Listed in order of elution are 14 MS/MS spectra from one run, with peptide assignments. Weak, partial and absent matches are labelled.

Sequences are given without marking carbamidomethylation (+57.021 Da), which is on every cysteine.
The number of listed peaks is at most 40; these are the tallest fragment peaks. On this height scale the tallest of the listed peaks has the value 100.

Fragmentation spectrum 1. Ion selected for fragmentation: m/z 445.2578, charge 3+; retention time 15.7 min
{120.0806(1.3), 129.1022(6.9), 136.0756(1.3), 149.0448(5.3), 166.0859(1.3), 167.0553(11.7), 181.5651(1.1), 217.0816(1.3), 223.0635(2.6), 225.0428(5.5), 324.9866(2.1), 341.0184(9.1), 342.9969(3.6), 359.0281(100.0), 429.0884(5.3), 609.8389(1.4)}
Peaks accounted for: 166.0859 is y1 | 120.0806 is immonium F
Peptide: RKIAKDEGAKAF (60%); or something else (40%)
Measured neutral mass: 1332.752 Da

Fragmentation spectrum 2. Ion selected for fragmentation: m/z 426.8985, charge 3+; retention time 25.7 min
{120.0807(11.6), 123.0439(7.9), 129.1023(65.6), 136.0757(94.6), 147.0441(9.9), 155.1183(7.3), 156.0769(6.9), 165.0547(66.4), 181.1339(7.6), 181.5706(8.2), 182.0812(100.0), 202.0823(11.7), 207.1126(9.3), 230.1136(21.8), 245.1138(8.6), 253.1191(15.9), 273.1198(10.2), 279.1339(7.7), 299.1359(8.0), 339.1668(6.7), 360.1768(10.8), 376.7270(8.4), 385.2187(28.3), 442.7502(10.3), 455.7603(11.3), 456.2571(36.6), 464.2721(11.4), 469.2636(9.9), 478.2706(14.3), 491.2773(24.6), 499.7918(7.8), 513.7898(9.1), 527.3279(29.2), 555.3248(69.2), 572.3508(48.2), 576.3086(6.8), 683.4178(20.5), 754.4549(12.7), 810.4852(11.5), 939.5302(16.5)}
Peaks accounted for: 182.0812 is y1 | 253.1191 is y2 | 385.2187 is b3 | 456.2571 is b4 | 555.3248 is b5 | 683.4178 is b6 | 442.7502 is b8++ | 478.2706 is b9++ | 513.7898 is b10++ | 376.7270 is b7-H2O++ | 469.2636 is b9-H2O++ | 527.3279 is a5 | 202.0823 is internal SN | 273.1198 is internal SNA | 136.0757 is immonium Y
Peptide: RLDAVKSNAAAY (99%)
Elemental formula: C55H91N17O18 | Calculated mass: 1277.6728 Da | Explained intensity: 53% | Measured neutral mass: 1277.674 Da

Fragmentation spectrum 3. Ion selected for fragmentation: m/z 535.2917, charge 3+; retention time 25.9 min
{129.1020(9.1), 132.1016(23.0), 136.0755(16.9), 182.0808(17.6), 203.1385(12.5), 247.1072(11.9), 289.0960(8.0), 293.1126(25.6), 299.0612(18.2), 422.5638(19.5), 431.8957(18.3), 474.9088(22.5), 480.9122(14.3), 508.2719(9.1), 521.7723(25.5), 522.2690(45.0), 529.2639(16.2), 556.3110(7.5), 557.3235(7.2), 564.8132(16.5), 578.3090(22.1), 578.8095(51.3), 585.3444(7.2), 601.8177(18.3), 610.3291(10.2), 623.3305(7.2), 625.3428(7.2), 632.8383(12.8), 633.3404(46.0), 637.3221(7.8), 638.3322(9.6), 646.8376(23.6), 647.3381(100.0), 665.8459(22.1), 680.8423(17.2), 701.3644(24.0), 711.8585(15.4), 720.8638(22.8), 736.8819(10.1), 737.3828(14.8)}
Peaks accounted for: 132.1016 is y1 | 203.1385 is y2 | 585.3444 is b6 | 601.8177 is b11++ | 665.8459 is b12++ | 701.3644 is b13++ | 736.8819 is b14++ | 737.3828 is b14++ isotope
Peptide: SRKAAAKESLCQAAL (90%)
Elemental formula: C66H118N22O22S | Calculated mass: 1602.8512 Da | Explained intensity: 17% | Measured neutral mass: 1602.853 Da

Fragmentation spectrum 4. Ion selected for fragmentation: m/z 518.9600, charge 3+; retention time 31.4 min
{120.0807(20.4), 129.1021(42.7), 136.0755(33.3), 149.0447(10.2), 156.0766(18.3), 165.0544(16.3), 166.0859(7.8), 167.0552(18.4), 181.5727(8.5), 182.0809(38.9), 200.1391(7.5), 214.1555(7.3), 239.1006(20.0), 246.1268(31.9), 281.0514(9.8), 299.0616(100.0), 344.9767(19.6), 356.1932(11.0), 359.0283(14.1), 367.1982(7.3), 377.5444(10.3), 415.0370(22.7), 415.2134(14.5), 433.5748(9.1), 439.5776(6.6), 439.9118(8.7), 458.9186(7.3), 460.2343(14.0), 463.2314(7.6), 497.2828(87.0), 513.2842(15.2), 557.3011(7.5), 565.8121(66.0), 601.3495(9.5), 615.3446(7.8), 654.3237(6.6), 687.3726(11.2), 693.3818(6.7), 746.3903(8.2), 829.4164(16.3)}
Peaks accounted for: 182.0809 is y1 | 239.1006 is y2 | 367.1982 is y3 | 829.4164 is y7 | 415.2134 is y7++ | 214.1555 is a2 | 513.2842 is precursor-NH3+++ | 136.0755 is immonium Y
Peptide: QIKSVVAPEHVKGY (90%)
Elemental formula: C71H115N19O20 | Calculated mass: 1553.8566 Da | Explained intensity: 19% | Measured neutral mass: 1553.858 Da

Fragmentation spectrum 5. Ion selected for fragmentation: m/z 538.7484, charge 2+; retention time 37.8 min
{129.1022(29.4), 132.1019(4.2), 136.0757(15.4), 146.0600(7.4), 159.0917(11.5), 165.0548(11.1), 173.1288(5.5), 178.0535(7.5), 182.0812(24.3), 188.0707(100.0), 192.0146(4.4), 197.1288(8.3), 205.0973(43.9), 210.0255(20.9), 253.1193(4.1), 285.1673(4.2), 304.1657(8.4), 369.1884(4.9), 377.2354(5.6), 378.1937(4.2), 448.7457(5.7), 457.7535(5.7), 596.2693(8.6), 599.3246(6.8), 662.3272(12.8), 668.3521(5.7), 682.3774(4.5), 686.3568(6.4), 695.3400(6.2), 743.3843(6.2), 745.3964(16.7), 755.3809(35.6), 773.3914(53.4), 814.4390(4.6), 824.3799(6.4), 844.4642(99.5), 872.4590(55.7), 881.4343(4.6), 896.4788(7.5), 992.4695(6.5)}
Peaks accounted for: 182.0812 is y1 | 253.1193 is y2 | 596.2693 is b5 | 695.3400 is b6 | 824.3799 is b7 | 173.1288 is a2 | 136.0757 is immonium Y
Peptide: SIEHEVEAY (90%)
Elemental formula: C47H69N11O18 | Calculated mass: 1075.4822 Da | Explained intensity: 10% | Measured neutral mass: 1075.482 Da

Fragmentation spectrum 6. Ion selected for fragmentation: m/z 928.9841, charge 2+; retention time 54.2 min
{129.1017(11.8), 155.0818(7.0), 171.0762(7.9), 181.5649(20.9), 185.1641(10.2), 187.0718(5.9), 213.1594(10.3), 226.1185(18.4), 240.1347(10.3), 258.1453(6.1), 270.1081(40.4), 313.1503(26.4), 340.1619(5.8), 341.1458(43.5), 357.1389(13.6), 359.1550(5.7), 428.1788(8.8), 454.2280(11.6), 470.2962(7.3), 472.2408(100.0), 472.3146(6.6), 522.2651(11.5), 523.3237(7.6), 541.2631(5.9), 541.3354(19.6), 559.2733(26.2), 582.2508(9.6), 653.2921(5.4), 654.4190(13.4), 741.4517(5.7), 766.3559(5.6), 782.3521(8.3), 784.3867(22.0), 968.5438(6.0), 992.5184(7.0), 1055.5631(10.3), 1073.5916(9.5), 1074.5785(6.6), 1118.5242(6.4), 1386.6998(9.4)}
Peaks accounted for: 472.2408 is y5 | 559.2733 is y6 | 784.3867 is y8 | 213.1594 is b2 | 470.2962 is b4 | 541.3354 is b5 | 654.4190 is b6 | 741.4517 is b7 | 1073.5916 is b11 | 454.2280 is y5-H2O | 541.2631 is y6-H2O | 523.3237 is b5-H2O | 968.5438 is b10-H2O | 185.1641 is a2 | 155.0818 is internal PG | 187.0718 is internal DA | 226.1185 is internal PQ | 240.1347 is internal EK-H2O | 258.1453 is internal EK | 270.1081 is internal PGD | 313.1503 is internal SPQ | 341.1458 is internal PGDA | 357.1389 is internal SPGD | 582.2508 is internal PQSPGD
Peptide: LVEKAISSASSPQSPGDAL (90%)
Elemental formula: C79H133N21O30 | Calculated mass: 1855.9527 Da | Explained intensity: 76% | Measured neutral mass: 1855.954 Da

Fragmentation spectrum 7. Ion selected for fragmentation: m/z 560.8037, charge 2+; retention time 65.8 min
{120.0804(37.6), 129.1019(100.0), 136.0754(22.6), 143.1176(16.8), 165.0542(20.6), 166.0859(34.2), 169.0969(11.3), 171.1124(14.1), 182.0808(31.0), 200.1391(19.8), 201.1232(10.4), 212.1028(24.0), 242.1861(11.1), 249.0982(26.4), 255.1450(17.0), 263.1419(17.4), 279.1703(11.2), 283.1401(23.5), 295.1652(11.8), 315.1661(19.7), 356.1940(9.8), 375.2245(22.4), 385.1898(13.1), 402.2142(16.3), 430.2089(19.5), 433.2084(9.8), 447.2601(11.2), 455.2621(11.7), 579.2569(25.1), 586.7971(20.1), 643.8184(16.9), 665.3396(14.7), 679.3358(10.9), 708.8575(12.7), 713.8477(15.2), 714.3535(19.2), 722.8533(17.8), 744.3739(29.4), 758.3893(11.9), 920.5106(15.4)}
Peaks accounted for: 182.0808 is y1 | 295.1652 is y2 | 171.1124 is b2 | 356.1940 is b5 | 455.2621 is b6 | 143.1176 is a2 | 136.0754 is immonium Y
Peptide: AVAGGVVNSALY (90%)
Elemental formula: C50H81N13O16 | Calculated mass: 1119.5924 Da | Explained intensity: 15% | Measured neutral mass: 1119.593 Da

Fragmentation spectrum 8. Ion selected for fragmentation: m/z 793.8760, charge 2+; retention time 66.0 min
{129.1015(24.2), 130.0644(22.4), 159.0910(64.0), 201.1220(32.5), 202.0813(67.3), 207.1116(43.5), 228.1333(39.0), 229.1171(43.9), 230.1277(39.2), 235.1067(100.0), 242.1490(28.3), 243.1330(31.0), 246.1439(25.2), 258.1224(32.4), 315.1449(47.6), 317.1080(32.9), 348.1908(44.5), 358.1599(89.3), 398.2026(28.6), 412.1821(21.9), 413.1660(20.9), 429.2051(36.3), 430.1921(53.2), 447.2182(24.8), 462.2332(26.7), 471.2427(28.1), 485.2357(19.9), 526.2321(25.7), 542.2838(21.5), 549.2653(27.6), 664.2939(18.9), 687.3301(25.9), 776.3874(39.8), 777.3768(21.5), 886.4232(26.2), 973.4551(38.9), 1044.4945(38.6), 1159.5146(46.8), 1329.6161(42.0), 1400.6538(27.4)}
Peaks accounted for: 398.2026 is y3 | 485.2357 is y4 | 687.3301 is y6 | 886.4232 is y8 | 973.4551 is y9 | 1044.4945 is y10 | 1159.5146 is y11 | 1329.6161 is y13 | 1400.6538 is y14 | 258.1224 is b2 | 315.1449 is b3 | 243.1330 is y2-H2O | 230.1277 is a2 | 242.1490 is internal AGL | 159.0910 is immonium W
Peptide: WAGLDASAQTTSHEL (99%)
Elemental formula: C68H103N19O25 | Calculated mass: 1585.7372 Da | Explained intensity: 37% | Measured neutral mass: 1585.737 Da

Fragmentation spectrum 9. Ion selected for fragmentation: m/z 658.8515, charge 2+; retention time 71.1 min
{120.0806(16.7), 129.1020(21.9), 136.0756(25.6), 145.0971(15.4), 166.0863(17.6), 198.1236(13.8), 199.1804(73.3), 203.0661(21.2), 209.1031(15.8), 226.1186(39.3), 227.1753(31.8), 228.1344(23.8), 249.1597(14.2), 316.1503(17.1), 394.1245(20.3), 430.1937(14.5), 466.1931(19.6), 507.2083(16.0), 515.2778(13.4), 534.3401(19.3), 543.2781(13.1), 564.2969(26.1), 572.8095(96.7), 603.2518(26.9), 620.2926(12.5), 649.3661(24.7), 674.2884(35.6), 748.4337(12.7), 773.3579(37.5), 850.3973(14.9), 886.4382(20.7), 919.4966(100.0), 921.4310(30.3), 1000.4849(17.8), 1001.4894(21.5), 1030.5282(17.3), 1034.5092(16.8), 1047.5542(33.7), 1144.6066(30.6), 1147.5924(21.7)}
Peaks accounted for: 166.0863 is y1 | 534.3401 is y4 | 649.3661 is y5 | 748.4337 is y6 | 919.4966 is y8 | 1047.5542 is y9 | 1144.6066 is y10 | 572.8095 is y10++ | 1030.5282 is y9-NH3 | 515.2778 is y9-H2O++ | 564.2969 is y10-NH3++ | 145.0971 is a2 | 120.0806 is immonium F
Peptide: TAPQGNVDLVRF (99%)
Elemental formula: C58H93N17O18 | Calculated mass: 1315.6884 Da | Explained intensity: 40% | Measured neutral mass: 1315.688 Da

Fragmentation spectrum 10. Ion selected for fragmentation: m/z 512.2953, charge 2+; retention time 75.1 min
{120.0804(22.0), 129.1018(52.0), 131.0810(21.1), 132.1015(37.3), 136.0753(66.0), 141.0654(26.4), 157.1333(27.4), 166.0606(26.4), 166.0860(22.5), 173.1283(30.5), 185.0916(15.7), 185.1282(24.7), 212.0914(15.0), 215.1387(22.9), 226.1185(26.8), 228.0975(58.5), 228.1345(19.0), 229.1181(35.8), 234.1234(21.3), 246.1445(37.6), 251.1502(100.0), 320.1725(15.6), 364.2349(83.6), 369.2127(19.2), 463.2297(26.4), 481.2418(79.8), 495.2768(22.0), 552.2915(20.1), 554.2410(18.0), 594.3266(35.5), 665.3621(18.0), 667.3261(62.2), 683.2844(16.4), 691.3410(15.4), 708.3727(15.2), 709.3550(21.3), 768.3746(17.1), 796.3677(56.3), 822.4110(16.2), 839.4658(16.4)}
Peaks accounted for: 132.1015 is y1 | 246.1445 is y2 | 839.4658 is y9 | 185.1282 is b2 | 594.3266 is b7 | 665.3621 is b8 | 228.1345 is y2-H2O | 229.1181 is y2-NH3 | 157.1333 is a2
Peptide: LAPGAPSAINL (99%)
Elemental formula: C46H78N12O14 | Calculated mass: 1022.5760 Da | Explained intensity: 20% | Measured neutral mass: 1022.576 Da

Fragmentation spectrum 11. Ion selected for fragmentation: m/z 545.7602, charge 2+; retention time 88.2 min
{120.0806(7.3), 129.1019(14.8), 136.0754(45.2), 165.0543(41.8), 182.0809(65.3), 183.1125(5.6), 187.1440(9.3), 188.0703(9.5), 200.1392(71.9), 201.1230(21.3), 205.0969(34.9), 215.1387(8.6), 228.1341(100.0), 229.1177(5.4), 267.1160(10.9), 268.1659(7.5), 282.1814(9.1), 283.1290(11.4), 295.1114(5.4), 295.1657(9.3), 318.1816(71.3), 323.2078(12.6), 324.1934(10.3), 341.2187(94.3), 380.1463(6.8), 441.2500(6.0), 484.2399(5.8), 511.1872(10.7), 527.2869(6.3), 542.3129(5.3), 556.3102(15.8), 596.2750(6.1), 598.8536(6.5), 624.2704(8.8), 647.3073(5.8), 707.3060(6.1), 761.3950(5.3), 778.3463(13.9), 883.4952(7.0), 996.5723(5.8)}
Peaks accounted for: 182.0809 is y1 | 295.1657 is y2 | 295.1114 is b2 | 511.1872 is b4 | 624.2704 is b5 | 778.3463 is b7-H2O | 267.1160 is a2 | 596.2750 is a5 | 380.1463 is internal YTD | 136.0754 is immonium Y
Peptide: MYTDLATIY (99%)
Elemental formula: C50H75N9O16S | Calculated mass: 1089.5052 Da | Explained intensity: 23% | Measured neutral mass: 1089.506 Da

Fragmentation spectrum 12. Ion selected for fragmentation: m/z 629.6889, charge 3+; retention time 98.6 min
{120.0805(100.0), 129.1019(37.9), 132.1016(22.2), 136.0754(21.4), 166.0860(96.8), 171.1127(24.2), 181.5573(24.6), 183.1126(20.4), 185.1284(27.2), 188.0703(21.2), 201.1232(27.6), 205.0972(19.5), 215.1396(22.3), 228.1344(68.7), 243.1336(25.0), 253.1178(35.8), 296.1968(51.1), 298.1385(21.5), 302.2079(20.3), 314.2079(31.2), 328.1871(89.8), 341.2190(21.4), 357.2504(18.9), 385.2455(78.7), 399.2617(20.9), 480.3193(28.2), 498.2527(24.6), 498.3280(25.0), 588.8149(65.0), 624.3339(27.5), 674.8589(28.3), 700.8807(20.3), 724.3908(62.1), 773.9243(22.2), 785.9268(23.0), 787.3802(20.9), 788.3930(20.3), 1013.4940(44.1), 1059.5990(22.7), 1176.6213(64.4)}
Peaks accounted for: 166.0860 is y1 | 1176.6213 is y10 | 588.8149 is y10++ | 624.3339 is y11++ | 674.8589 is y12++ | 724.3908 is y13++ | 773.9243 is y14++ | 228.1344 is b2 | 341.2190 is b3 | 120.0805 is immonium F
Peptide: LNLVVTAPGLIKRDACF (90%)
Elemental formula: C85H143N23O23S | Calculated mass: 1886.0448 Da | Explained intensity: 38% | Measured neutral mass: 1886.045 Da

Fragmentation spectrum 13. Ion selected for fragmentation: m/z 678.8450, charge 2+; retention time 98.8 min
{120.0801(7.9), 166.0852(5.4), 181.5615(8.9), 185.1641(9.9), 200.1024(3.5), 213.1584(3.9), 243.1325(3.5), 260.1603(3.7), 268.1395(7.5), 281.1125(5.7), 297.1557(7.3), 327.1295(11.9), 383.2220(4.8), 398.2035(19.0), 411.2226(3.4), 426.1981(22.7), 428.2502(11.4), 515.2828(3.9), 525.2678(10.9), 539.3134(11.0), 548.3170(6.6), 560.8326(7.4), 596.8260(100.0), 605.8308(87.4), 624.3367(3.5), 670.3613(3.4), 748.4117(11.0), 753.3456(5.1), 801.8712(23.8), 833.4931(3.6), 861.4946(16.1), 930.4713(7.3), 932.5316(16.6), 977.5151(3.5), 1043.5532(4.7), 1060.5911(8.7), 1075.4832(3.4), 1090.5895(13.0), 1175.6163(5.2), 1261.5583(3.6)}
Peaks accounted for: 260.1603 is y2 | 428.2502 is y4 | 515.2828 is y5 | 327.1295 is b4 | 426.1981 is b5 | 525.2678 is b6 | 624.3367 is b7 | 243.1325 is y2-NH3 | 411.2226 is y4-NH3 | 398.2035 is a5
Peptide: (pyro)-QSAGVVVSMSPAQL (99%)
Elemental formula: C58H97N15O20S | Calculated mass: 1355.6755 Da | Explained intensity: 19% | Measured neutral mass: 1355.675 Da

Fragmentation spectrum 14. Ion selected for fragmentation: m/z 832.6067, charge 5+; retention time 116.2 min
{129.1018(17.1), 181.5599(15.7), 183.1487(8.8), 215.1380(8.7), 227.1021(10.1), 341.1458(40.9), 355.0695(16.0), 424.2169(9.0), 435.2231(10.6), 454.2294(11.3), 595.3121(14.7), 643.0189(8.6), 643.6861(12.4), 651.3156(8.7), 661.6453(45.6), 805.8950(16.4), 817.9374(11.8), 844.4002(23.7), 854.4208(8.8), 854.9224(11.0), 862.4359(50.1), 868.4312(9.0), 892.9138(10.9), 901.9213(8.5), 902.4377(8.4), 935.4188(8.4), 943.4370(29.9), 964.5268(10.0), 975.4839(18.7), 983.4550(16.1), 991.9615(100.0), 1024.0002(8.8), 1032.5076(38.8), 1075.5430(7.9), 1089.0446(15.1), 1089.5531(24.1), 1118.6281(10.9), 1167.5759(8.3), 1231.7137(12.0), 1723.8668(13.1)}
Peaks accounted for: 424.2169 is y3 | 943.4370 is y16++ | 991.9615 is y17++ | 661.6453 is y17+++ | 595.3121 is b5 | 868.4312 is b7 | 1167.5759 is b10 | 805.8950 is b14++ | 1723.8668 is b15 | 862.4359 is b15++ | 975.4839 is b17++ | 1032.5076 is b18++ | 1089.0446 is b19++ | 983.4550 is y17-NH3++ | 902.4377 is b16-NH3++ | 1024.0002 is b18-NH3++ | 215.1380 is a2 | 227.1021 is internal PE | 341.1458 is internal PEN | 454.2294 is internal IPEN | 1089.5531 is b19++ isotope
Peptide: LEKSHCIAEVEKDAIPENLPPLTADFAEDKDVCKNY (90%)
Elemental formula: C181H284N46O62S2 | Calculated mass: 4157.9926 Da | Explained intensity: 69% | Measured neutral mass: 4157.997 Da

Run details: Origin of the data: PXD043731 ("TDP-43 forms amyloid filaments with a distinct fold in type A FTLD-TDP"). The sample is from Homo sapiens. Protease used: chymotrypsin. Acquisition details: instrument Orbitrap Eclipse, fragmentation HCD.